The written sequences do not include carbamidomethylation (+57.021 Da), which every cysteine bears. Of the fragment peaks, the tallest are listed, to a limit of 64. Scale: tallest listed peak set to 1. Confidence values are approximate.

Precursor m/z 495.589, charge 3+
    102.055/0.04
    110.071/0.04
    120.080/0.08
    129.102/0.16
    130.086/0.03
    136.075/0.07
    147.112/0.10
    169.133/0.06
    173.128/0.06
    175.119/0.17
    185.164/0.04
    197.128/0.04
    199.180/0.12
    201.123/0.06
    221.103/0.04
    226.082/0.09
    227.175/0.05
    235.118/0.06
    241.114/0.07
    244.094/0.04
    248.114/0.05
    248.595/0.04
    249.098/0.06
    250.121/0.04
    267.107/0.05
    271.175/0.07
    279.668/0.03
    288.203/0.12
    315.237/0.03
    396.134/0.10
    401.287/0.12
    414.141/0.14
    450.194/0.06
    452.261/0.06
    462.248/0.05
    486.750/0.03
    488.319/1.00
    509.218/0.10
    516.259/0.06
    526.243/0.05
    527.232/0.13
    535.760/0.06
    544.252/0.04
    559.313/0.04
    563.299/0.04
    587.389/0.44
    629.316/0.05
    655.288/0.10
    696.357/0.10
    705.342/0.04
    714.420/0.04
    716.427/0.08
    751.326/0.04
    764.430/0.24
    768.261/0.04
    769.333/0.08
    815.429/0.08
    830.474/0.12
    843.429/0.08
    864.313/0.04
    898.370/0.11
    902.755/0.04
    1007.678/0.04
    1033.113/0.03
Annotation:
* 102.055 = a1
* 110.071 = imm. H
* 173.128 = int(SI-CO)
* 175.119 = y1
* 199.180 = int(IL-CO)
* 201.123 = int(SI)
* 226.082 = int(NE-H2O)
* 227.175 = int(IL)
* 244.094 = int(NE)
* 249.098 = b2-H2O
* 267.107 = b2
* 271.175 = y2-NH3
* 288.203 = y2
* 396.134 = b3-H2O
* 401.287 = y3
* 414.141 = b3
* 488.319 = y4
* 509.218 = b4-H2O
* 526.243 = int(HM[+15.9949]IQ)
* 527.232 = b4
* 587.389 = y5
* 655.288 = b5
* 716.427 = y6
* 751.326 = b6-H2O
* 769.333 = b6
* 830.474 = y7
* 898.370 = b7
Best candidate: EHM[+15.9949]IQNEVSILR
Conf.: confident, 99%
Explained intensity: 62%
Cleavages seen: 10 of 11
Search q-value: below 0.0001
Taxon: Homo sapiens
Order taken from the database: E1-H2

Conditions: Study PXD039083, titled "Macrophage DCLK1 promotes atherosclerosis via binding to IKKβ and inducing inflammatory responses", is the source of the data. The analysed material came from Homo sapiens. The sample: strain: HEK293T; material: cell lysate immunoprecipitate; genotype: Flag-DCLK1 overexpression; extract: co-immunoprecipitation. The proteins were cleaved with trypsin. The peptide ions were fragmented by HCD; the mass spectrometer was Q Exactive Plus.